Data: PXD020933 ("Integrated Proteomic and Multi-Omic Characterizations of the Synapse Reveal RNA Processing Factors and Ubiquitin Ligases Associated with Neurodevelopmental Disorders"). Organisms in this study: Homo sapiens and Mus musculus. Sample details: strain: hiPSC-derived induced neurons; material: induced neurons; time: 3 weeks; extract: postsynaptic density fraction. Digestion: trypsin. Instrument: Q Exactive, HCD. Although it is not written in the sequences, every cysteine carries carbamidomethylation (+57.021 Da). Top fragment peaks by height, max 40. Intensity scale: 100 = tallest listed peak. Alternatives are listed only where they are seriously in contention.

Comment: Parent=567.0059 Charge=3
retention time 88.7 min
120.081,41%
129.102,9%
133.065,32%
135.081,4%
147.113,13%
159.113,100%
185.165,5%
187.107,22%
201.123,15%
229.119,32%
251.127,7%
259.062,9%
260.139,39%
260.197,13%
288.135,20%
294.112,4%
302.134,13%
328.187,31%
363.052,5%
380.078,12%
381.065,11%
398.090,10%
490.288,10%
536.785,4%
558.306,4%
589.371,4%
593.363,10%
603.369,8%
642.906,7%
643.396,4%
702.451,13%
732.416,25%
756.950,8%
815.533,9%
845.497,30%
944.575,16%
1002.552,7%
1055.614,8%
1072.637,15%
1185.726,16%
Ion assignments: 147.113 (y1 +K), 589.371 (y5), 702.451 (y6 +I), 815.533 (y7 +L), 944.575 (y8 +E), 1072.637 (y9 +Q), 1185.726 (y10 +I), 593.363 (y10^2), 756.950 (y13^2 +DLV), 187.107 (b2 +SV), 302.134 (b3 +D), 129.102 (y1-H2O), 1055.614 (y9-NH3), 159.113 (a2), 328.187 (internal-VDL)
Candidates: {"SVDLVIQELINTVKK": "99%"}
Mods: none
Calculated monoisotopic mass: 1697.9927 Da
Backbone bonds with an ion: 9 of 14
Measured neutral mass: 1697.996 Da
Residues the ladder does not order: S1-V2, L4-V5, N11-K14